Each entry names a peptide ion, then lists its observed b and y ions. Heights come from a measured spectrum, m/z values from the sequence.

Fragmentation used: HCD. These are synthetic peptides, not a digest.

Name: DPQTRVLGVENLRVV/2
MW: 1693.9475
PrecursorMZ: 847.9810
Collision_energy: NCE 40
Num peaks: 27
118.0863 1 y1
213.0870 4 b2
217.1547 2 y2
341.1456 2 b3
373.2558 3 y3
434.2378 1 b8²⁺
442.1932 1 b4
486.3398 2 y4
548.2933 3 b10²⁺
598.2944 1 b5
600.3828 8 y5
627.3881 2 y11²⁺
677.9119 3 y12²⁺
697.3628 1 b6
729.4254 4 y6
739.9073 2 b13²⁺
741.9412 1 y13²⁺
790.4676 100 y14²⁺
810.4468 2 b7
828.4938 2 y7
867.4683 2 b8
885.5153 15 y8
966.5367 2 b9
998.5993 14 y9
1095.5793 4 b10
1097.6677 9 y10
1209.6222 2 b11

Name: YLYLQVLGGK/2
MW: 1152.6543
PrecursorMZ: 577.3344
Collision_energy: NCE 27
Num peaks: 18
147.1128 1 y1
204.1343 2 y2
261.1557 10 y3
277.1547 50 b2
357.7291 1 y7²⁺
374.2398 8 y4
439.2607 7 y8²⁺
440.2180 11 b3
473.3082 8 y5
495.8028 2 y9²⁺
553.3021 1 b4
601.3668 20 y6
681.3607 1 b5
714.4509 29 y7
780.4291 1 b6
877.5142 100 y8
893.5131 1 b7
990.5983 9 y9

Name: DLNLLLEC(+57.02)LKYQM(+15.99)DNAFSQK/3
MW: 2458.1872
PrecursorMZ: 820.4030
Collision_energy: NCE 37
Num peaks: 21
147.1128 16 y1
229.1183 56 b2
275.1714 8 y2
343.1612 100 b3
362.2034 31 y3
456.2453 30 b4
509.2718 16 y4
569.3293 5 b5
580.3090 7 y5
688.3192 4 y11²⁺
694.3519 15 y6
744.8612 4 y12²⁺
809.3788 7 y7
824.8765 4 y13²⁺
889.3978 4 y14²⁺
945.9399 4 y15²⁺
956.4142 4 y8
1002.4819 4 y16²⁺
1084.4728 5 y9
1247.5361 13 y10
1375.6311 4 y11

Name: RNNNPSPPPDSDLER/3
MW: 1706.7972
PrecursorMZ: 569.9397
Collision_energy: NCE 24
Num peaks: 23
175.1190 1 y1
250.1222 3 b4²⁺
298.6486 4 b5²⁺
342.1646 7 b6²⁺
385.1942 1 b3
390.6910 2 b7²⁺
416.1958 2 y7²⁺
417.2456 1 y3
439.2174 2 b8²⁺
464.7222 12 y8²⁺
499.2372 15 b4
513.2485 100 y9²⁺
596.2899 1 b5
605.2910 1 y11²⁺
619.3046 2 y5
683.3220 48 b6
734.3315 1 y6
776.3553 2 y14²⁺
780.3748 1 b7
831.3843 10 y7
928.4371 15 y8
1025.4899 22 y9
1112.5219 1 y10

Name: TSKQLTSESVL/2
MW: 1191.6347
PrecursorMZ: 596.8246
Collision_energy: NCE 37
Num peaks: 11
132.1019 95 y1
189.0870 81 b2
231.1703 100 y2
317.1819 16 b3
445.2405 84 b4
481.7431 8 b9²⁺
558.3246 69 b5
659.3723 56 b6
746.4043 25 b7
875.4469 28 b8
962.4789 33 b9

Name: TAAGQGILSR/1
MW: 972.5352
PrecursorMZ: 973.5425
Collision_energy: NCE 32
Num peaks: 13
173.0921 9 b2
175.1190 100 y1
244.1292 8 b3
262.1510 14 y2
301.1506 10 b4
375.2350 14 y3
429.2092 15 b5
486.2307 43 b6
545.3406 22 y5
599.3148 40 b7
712.3988 13 b8
730.4206 14 y7
872.4948 16 y9

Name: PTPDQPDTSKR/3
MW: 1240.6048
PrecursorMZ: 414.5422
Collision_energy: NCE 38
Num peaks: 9
175.1190 55 y1
199.1077 37 b2
303.2139 13 y2
352.1903 23 y6²⁺
491.2936 65 y4
606.3206 34 y5
703.3734 100 y6
831.4319 17 y7
946.4589 14 y8

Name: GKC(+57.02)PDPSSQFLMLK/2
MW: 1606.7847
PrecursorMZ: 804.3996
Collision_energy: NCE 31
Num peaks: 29
147.1128 15 y1
186.1237 45 b2
260.1969 15 y2
346.1544 92 b3
391.2374 12 y3
504.3214 6 y4
525.7863 6 y9²⁺
552.7426 4 b10²⁺
558.2341 21 b5
583.2997 1 y10²⁺
609.2846 4 b11²⁺
631.8261 7 y11²⁺
651.3898 6 y5
674.8049 3 b12²⁺
711.8414 54 y12²⁺
731.3469 2 b13²⁺
775.8889 1 y13²⁺
779.4484 2 y6
866.4804 8 y7
953.5125 5 y8
957.4095 2 b9
1050.5652 88 y9
1104.4779 5 b10
1165.5922 9 y10
1217.5619 5 b11
1262.6449 100 y11
1348.6024 7 b12
1422.6755 11 y12
1461.6865 4 b13

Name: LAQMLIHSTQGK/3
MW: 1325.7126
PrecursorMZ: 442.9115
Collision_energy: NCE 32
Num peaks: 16
147.1128 73 y1
185.1284 73 b2
204.1343 46 y2
313.1870 14 b3
329.1694 28 y6²⁺
332.1928 13 y3
433.2405 17 y4
444.2275 10 b4
507.7737 28 y9²⁺
520.2725 77 y5
571.8030 8 y10²⁺
607.3215 26 y11²⁺
657.3315 100 y6
770.4155 47 y7
883.4996 37 y8
1014.5401 36 y9

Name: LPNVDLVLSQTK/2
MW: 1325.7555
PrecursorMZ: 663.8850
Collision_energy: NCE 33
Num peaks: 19
147.1128 9 y1
211.1441 17 b2
248.1605 18 y2
325.1870 20 b3
376.2191 8 y3
424.2554 10 b4
463.2511 38 y4
539.2824 20 b5
576.3351 46 y5
607.3430 100 y11²⁺
652.3665 5 b6
675.4036 37 y6
751.4349 11 b7
788.4876 28 y7
864.5189 2 b8
903.5146 68 y8
1002.5830 36 y9
1116.6259 47 y10
1213.6787 9 y11